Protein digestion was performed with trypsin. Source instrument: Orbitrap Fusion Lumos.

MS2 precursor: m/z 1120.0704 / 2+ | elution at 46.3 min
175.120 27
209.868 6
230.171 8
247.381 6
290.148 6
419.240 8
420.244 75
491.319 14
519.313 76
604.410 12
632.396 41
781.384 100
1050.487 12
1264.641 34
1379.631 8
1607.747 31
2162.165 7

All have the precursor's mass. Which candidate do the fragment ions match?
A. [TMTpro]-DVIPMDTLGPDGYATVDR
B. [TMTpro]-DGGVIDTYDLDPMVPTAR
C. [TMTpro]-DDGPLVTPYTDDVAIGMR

It is A, [TMTpro]-DVIPMDTLGPDGYATVDR. Matched ions (b and y): 9 for A, 2 for B and 2 for C.

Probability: 99%
Fragment ions:
mz,ion
175.120,y1
290.148,y2
781.384,y7
1050.487,y10
1264.641,y12
1607.747,y15
420.244,b1
519.313,b2
632.396,b3
491.319,a2
604.410,a3